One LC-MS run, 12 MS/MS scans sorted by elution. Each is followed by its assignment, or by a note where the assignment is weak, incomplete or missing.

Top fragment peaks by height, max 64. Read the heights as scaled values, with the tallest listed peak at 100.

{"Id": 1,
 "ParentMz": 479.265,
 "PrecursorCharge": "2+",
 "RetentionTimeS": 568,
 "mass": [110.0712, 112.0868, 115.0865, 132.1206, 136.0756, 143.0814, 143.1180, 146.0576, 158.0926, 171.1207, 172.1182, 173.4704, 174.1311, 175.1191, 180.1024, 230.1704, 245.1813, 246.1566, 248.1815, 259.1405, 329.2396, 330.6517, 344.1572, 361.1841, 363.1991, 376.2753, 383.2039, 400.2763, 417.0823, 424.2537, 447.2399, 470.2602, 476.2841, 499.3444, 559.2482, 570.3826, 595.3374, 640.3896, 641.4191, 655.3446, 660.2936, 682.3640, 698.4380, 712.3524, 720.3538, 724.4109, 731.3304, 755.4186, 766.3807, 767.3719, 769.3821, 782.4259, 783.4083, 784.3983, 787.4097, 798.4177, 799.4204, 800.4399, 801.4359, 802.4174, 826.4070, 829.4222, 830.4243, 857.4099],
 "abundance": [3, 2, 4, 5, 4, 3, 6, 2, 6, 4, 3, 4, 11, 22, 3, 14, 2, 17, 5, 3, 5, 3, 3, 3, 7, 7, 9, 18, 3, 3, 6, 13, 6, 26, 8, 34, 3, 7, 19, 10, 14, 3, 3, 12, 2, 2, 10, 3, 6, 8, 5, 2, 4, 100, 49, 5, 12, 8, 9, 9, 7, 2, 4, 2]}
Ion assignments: none
Match: no peptide assigned
Observed mass: 956.515 Da

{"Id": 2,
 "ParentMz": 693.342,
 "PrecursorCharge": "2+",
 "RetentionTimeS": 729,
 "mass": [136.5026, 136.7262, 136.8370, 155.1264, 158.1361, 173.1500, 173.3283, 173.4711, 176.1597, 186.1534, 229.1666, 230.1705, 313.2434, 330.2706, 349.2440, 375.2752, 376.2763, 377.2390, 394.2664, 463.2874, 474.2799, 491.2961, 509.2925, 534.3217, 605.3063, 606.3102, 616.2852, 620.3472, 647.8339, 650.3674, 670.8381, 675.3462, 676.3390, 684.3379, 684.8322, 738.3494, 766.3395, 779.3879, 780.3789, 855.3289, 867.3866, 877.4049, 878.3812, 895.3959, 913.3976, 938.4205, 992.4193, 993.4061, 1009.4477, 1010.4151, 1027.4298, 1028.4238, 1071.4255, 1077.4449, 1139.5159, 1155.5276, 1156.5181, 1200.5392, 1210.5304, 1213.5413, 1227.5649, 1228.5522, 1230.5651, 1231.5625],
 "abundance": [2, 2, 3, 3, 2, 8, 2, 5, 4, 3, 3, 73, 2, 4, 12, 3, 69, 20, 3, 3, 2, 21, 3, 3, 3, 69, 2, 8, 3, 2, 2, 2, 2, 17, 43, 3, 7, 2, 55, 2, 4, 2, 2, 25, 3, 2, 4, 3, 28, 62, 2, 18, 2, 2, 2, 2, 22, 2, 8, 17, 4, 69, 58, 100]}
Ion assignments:
y1: 376.2763
y3: 620.3472
y4: 780.3789
y6: 1009.4477
b1: 377.2390
b3: 606.3102
b4: 766.3395
b6: 1010.4151
y2-NH3: 474.2799
y5-NH3: 878.3812
y6-NH3: 992.4193
a1: 349.2440
a2: 463.2874
a4: 738.3494
parent-H2O^2: 684.3379
parent-NH3^2: 684.8322
tag ion: 230.1705
Match: (+229.16)-FNDC(+57.02)EDK(+229.16) (prob. 0.75)
Observed mass: 1384.669 Da

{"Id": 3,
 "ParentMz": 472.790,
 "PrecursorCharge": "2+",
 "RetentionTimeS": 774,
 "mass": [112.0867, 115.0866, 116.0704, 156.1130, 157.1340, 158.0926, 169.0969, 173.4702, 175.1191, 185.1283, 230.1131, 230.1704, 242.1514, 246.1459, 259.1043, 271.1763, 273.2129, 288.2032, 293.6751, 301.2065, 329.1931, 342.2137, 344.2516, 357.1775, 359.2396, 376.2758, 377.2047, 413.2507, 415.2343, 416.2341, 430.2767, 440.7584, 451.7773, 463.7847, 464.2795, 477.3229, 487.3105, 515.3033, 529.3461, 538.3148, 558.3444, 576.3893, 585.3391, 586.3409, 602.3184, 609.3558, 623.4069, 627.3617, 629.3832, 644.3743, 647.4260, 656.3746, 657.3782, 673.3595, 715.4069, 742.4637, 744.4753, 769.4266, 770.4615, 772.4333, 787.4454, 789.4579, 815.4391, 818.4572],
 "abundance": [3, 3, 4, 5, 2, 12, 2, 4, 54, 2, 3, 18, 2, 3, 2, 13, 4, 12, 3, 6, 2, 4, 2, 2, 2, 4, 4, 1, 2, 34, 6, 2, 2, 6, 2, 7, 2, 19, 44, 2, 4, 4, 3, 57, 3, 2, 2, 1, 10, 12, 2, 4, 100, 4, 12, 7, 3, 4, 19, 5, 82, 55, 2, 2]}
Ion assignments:
y1: 175.1191
y2: 288.2032
y3: 359.2396
y4: 430.2767
y5: 529.3461
y6: 644.3743
b1: 301.2065
b2: 416.2341
b3: 515.3033
b4: 586.3409
b5: 657.3782
b6: 770.4615
y1-NH3: 158.0926
y2-NH3: 271.1763
y3-NH3: 342.2137
y4-NH3: 413.2507
a1: 273.2129
a3: 487.3105
a4: 558.3444
a5: 629.3832
a6: 742.4637
parent-H2O^2: 463.7847
parent-NH3^2: 464.2795
int(AL-CO): 157.1340
int(AL): 185.1283
int(VAA): 242.1514
int(DVAA): 357.1775
immonium R-NH3: 112.0867
tag ion: 230.1704
Match: (+229.16)-ADVAALR (prob. 0.90)
Observed mass: 943.565 Da | Order taken from the database: none

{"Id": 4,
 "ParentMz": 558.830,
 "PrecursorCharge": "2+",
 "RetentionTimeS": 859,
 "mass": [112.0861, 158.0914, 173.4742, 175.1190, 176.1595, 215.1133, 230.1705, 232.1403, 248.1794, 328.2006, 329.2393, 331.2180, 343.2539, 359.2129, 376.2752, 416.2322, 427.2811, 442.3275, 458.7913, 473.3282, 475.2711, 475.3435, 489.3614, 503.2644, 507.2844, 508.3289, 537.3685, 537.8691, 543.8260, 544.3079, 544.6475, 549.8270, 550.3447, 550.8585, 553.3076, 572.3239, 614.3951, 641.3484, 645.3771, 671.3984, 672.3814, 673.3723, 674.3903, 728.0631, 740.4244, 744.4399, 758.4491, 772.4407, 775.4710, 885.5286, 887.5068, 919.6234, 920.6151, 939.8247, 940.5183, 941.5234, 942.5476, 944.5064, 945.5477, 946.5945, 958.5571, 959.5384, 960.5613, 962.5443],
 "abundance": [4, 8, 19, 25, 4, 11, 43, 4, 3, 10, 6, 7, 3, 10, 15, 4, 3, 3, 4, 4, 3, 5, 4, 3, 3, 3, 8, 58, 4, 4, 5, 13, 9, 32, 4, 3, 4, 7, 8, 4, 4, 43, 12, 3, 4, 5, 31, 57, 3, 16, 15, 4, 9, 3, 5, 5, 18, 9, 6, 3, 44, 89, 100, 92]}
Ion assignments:
y1: 175.1190
y2: 232.1403
y6: 614.3951
y8: 758.4491
b1: 359.2129
b2: 416.2322
b3: 503.2644
b5: 673.3723
b6: 772.4407
b7: 885.5286
b8: 942.5476
y1-NH3: 158.0914
y2-NH3: 215.1133
y3-NH3: 328.2006
a1: 331.2180
a3: 475.2711
a5: 645.3771
parent-H2O^2: 549.8270
immonium R-NH3: 112.0861
tag ion: 230.1705
Match: (+229.16)-EGSGLVIGR (prob. 0.75)
Observed mass: 1115.645 Da

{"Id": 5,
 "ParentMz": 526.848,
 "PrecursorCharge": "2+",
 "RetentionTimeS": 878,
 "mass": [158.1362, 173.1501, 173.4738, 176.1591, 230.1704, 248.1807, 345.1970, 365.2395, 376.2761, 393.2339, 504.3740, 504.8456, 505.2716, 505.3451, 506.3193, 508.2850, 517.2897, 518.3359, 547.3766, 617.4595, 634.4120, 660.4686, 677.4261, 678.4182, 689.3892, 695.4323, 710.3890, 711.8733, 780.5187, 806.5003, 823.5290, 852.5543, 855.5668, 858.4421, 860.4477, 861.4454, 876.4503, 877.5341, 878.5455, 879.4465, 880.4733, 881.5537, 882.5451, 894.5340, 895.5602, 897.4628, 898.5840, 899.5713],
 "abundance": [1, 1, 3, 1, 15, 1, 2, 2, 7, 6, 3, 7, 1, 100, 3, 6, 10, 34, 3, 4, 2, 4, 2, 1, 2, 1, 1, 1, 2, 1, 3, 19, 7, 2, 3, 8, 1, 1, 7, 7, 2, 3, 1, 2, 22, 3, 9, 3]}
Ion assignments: none
Match: no confident match
Observed mass: 1051.681 Da

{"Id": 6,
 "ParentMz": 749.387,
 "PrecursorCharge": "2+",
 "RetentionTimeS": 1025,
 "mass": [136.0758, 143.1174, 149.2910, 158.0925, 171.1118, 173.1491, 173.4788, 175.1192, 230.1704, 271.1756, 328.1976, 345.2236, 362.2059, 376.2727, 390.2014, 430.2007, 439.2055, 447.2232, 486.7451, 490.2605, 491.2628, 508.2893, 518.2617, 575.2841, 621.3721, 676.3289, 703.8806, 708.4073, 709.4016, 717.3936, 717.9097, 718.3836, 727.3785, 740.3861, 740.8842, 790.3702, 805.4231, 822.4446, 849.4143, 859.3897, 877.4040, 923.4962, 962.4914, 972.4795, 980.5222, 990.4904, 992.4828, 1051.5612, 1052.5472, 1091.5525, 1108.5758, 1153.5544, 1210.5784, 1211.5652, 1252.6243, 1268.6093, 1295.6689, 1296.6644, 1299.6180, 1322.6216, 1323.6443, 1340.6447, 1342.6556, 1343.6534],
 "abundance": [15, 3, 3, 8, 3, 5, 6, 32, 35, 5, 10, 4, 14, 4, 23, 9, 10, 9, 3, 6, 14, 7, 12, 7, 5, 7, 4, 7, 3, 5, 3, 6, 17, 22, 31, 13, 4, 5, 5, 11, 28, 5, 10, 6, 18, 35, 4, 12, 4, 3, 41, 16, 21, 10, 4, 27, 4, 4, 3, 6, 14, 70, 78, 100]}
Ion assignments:
y1: 175.1192
y3: 345.2236
y4: 508.2893
y5: 621.3721
y6: 708.4073
y7: 822.4446
y8: 923.4962
y9: 980.5222
y10: 1051.5612
y11: 1108.5758
b1: 390.2014
b2: 447.2232
b3: 518.2617
b4: 575.2841
b5: 676.3289
b6: 790.3702
b7: 877.4040
b8: 990.4904
b9: 1153.5544
b10: 1210.5784
y1-NH3: 158.0925
y2-NH3: 271.1756
y3-NH3: 328.1976
y4-NH3: 491.2628
y7-NH3: 805.4231
y11-NH3: 1091.5525
b7-H2O: 859.3897
b8-H2O: 972.4795
a1: 362.2059
a3: 490.2605
a7: 849.4143
a8: 962.4914
parent-H2O^2: 740.3861
int(GL-CO): 143.1174
int(GL): 171.1118
immonium Y: 136.0758
tag ion: 230.1704
parent-H2O^2 isotope: 740.8842
Match: (+229.16)-C(+57.02)GAGTNSLYGLR (prob. 0.99)
Protein: Tyrosine-protein kinase ephrin type A/B receptor-like domain-containing protein (CHLRE_06g309900v5, A0A2K3DRK8) | Observed mass: 1496.759 Da | Order taken from the database: none

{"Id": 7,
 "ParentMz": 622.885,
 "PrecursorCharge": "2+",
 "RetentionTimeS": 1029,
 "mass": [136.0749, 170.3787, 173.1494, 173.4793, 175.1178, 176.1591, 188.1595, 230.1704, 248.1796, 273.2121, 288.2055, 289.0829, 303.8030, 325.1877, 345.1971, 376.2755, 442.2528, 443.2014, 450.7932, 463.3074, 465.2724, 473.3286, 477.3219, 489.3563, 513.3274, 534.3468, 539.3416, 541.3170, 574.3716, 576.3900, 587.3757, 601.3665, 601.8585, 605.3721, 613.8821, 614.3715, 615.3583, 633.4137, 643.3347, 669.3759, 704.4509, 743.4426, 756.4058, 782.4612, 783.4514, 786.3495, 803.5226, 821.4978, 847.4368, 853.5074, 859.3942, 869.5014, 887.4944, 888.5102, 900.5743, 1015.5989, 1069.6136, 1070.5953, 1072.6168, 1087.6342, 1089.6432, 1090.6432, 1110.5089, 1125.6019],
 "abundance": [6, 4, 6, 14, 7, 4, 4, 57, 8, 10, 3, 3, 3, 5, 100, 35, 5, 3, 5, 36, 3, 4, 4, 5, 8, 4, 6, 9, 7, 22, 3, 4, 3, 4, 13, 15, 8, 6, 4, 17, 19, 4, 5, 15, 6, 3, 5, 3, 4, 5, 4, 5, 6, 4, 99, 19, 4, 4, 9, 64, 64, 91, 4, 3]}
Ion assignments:
y1: 376.2755
y2: 463.3074
y3: 576.3900
y4: 704.4509
y5: 803.5226
y6: 900.5743
y6^2: 450.7932
b1: 345.1971
b2: 442.2528
b3: 541.3170
b4: 669.3759
b5: 782.4612
b6: 869.5014
a3: 513.3274
parent-H2O^2: 613.8821
parent-NH3^2: 614.3715
int(PVQ): 325.1877
tag ion: 230.1704
Match: (+229.16)-DPVQISK(+229.16) (prob. 0.90)
Observed mass: 1243.755 Da | Order taken from the database: none

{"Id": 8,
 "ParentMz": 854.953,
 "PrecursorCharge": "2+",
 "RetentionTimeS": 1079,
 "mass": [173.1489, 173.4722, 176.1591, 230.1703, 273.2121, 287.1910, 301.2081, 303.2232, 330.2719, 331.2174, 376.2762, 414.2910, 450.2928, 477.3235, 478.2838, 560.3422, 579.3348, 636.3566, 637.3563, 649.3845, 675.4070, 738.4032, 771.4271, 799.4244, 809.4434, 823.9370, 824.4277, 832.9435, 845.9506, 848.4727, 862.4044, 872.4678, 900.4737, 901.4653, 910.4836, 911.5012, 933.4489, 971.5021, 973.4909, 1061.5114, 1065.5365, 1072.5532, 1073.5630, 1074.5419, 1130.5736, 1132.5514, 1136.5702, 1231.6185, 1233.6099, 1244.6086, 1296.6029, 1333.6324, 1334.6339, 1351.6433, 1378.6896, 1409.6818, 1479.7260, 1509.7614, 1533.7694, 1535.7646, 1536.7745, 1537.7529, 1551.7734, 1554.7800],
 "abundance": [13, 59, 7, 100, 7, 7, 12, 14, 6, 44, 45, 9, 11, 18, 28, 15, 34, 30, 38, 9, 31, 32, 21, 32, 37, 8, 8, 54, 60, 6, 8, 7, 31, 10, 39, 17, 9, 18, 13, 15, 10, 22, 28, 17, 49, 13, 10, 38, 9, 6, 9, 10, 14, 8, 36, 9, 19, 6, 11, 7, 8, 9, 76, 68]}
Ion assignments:
y1: 376.2762
y2: 477.3235
y3: 637.3563
y4: 738.4032
y5: 809.4434
y6: 910.4836
y7: 1073.5630
y8: 1130.5736
y9: 1231.6185
y10: 1378.6896
b1: 331.2174
b2: 478.2838
b3: 579.3348
b4: 636.3566
b5: 799.4244
b6: 900.4737
b7: 971.5021
b8: 1072.5532
b10: 1333.6324
a1: 303.2232
a2: 450.2928
a5: 771.4271
a6: 872.4678
parent-H2O^2: 845.9506
tag ion: 230.1703
b10 isotope: 1334.6339
Match: (+229.16)-TFTGYTATC(+57.02)TK(+229.16) (prob. 0.99)
Protein: VWFA domain-containing protein (CHLRE_09g401900v5, A0A2K3DCR6) | Observed mass: 1707.891 Da | Order taken from the database: none

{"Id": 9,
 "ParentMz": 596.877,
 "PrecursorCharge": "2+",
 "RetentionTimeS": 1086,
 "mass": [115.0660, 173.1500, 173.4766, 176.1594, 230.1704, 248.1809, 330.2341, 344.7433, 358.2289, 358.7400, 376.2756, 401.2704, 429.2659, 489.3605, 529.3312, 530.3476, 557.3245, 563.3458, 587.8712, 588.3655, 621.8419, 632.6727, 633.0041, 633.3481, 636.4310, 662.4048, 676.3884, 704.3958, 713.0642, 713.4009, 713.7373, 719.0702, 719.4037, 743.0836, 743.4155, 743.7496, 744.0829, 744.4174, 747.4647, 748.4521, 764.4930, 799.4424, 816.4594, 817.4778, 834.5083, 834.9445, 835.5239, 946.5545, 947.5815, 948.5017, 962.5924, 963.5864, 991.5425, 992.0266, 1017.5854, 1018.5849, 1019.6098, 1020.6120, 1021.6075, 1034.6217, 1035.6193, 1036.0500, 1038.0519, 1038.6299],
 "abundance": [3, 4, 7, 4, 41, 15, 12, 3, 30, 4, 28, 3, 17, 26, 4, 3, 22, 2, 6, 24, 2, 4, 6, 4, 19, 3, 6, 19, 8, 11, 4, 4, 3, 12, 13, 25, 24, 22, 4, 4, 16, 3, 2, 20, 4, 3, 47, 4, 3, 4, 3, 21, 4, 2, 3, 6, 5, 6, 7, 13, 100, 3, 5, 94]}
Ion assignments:
y1: 376.2756
y5: 764.4930
y6: 835.5239
b2: 358.2289
b3: 429.2659
b7: 817.4778
y5-NH3: 747.4647
a2: 330.2341
a3: 401.2704
parent-H2O^2: 587.8712
parent-NH3^2: 588.3655
tag ion: 230.1704
Match: (+229.16)-GAAGFLAK(+229.16) (prob. 0.20); or (+229.16)-GAAGFALK(+229.16) (prob. 0.15)
Observed mass: 1191.739 Da

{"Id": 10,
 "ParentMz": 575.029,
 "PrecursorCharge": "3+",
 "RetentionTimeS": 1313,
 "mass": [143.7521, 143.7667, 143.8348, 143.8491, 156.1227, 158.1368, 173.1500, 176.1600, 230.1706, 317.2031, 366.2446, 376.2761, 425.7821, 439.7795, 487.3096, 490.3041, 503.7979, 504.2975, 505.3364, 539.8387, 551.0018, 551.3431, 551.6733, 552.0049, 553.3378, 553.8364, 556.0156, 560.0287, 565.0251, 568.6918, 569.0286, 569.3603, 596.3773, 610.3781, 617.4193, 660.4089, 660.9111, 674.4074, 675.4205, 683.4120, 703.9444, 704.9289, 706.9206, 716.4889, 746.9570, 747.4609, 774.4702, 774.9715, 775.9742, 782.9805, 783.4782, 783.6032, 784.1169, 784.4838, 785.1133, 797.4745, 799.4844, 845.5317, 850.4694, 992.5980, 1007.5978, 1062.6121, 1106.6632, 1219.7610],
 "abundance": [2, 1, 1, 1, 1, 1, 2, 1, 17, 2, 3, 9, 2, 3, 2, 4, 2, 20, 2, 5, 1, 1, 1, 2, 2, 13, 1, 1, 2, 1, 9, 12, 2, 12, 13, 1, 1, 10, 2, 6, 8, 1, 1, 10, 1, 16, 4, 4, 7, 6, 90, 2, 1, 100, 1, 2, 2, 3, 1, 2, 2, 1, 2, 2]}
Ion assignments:
y1: 376.2761
y3: 617.4193
y4: 716.4889
y5: 845.5317
y6: 992.5980
y8^2: 703.9444
b1: 317.2031
b3^2: 366.2446
b4^2: 439.7795
b5: 1007.5978
b5^2: 504.2975
b6: 1106.6632
b6^2: 553.8364
b7^2: 610.3781
b8^2: 674.4074
y2-NH3: 487.3096
parent-H2O^3: 569.0286
parent-NH3^3: 569.3603
tag ion: 230.1706
Match: (+229.16)-SGK(+229.16)FEVLQK(+229.16) (prob. 0.99)
Observed mass: 1722.065 Da | Order taken from the database: G2-K3

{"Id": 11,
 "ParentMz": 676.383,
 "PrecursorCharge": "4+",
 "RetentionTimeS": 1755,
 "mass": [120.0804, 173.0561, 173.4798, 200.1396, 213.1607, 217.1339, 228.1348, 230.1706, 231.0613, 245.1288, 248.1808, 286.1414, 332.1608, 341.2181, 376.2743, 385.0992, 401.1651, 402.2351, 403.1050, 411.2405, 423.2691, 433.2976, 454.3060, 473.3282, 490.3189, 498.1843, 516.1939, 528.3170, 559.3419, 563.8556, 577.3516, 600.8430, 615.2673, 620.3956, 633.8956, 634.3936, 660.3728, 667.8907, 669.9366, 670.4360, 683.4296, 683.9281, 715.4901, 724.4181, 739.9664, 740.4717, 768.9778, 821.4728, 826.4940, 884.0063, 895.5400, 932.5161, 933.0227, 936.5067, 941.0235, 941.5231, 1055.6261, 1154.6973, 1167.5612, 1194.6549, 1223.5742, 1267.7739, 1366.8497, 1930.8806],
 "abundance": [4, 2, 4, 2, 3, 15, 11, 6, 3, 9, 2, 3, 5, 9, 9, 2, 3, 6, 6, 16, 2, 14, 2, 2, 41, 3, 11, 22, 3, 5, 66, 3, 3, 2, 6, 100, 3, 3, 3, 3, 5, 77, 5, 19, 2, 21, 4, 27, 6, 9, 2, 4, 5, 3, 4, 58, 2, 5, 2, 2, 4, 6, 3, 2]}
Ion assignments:
y1: 376.2743
y2: 433.2976
y3: 490.3189
y4: 577.3516
y5: 724.4181
y6: 821.4728
y6^2: 411.2405
y7: 936.5067
y10: 1223.5742
b3: 715.4901
b7: 1055.6261
b7^2: 528.3170
b8: 1154.6973
b9: 1267.7739
b9^2: 634.3936
b10: 1366.8497
b10^2: 683.9281
b11^2: 740.4717
b12^2: 768.9778
b13^2: 826.4940
b14^2: 884.0063
b15^2: 941.5231
y4-H2O: 559.3419
y6-H2O^2: 402.2351
b15-H2O^2: 932.5161
int(GD): 173.0561
int(VL): 213.1607
int(PF-CO): 217.1339
int(DD): 231.0613
int(PF): 245.1288
int(GEV): 286.1414
int(PFS): 332.1608
int(LGDD): 401.1651
immonium F: 120.0804
tag ion: 230.1706
b15-H2O^2 isotope: 933.0227
Match: (+229.16)-K(+229.16)GAPGGEVLVLGDDDPFSGGK(+229.16) (prob. 0.99)
Protein: Uncharacterized protein (CHLRE_05g241900v5, A0A2K3DSJ4) | Observed mass: 2701.503 Da | Order taken from the database: K1-A3, P4-E7

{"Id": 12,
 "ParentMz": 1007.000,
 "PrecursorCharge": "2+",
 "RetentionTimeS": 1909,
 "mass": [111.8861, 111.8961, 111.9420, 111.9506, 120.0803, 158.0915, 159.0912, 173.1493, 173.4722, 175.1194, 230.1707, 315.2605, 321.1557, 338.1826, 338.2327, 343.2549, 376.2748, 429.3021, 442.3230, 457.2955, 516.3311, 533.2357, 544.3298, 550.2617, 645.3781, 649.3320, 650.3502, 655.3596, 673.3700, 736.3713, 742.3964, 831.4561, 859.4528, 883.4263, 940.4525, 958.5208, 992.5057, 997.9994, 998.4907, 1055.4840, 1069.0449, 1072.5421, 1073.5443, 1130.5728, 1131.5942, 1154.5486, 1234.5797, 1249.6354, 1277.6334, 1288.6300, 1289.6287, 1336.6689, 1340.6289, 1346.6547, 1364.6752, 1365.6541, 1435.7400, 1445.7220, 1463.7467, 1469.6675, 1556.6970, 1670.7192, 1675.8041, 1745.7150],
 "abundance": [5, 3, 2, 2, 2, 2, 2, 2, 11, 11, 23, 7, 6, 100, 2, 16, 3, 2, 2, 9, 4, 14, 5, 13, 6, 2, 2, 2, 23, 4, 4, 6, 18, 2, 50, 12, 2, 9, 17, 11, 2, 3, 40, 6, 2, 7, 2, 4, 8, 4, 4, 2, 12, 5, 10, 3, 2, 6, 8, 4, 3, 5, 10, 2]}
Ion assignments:
y1: 175.1194
y2: 338.1826
y4: 550.2617
y5: 649.3320
y6: 736.3713
y7: 883.4263
y8: 940.4525
y9: 1055.4840
y10: 1154.5486
y11: 1340.6289
y12: 1469.6675
y13: 1556.6970
y14: 1670.7192
b1: 343.2549
b2: 457.2955
b3: 544.3298
b4: 673.3700
b5: 859.4528
b6: 958.5208
b7: 1073.5443
b8: 1130.5728
b9: 1277.6334
b10: 1364.6752
b11: 1463.7467
b13: 1675.8041
y1-NH3: 158.0915
y2-NH3: 321.1557
y4-NH3: 533.2357
b4-H2O: 655.3596
b10-H2O: 1346.6547
b11-H2O: 1445.7220
a1: 315.2605
a2: 429.3021
a3: 516.3311
a4: 645.3781
a5: 831.4561
a9: 1249.6354
a10: 1336.6689
a11: 1435.7400
parent-H2O^2: 997.9994
parent-NH3^2: 998.4907
immonium F: 120.0803
immonium W: 159.0912
tag ion: 230.1707
Match: (+229.16)-LNSEWVDGFSVPDYR (prob. 0.99)
Protein: SRCR domain-containing protein (CHLRE_10g423850v5, A0A2K3D9D1) | Observed mass: 2011.985 Da | Order taken from the database: P12-D13

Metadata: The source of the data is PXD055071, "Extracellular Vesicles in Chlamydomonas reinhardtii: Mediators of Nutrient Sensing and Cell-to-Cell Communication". The sample was sourced from Chlamydomonas reinhardtii. Conditions of this sample: material: extracellular vesicles from culture medium. Digest: trypsin. Run on Orbitrap Fusion, fragmented with HCD.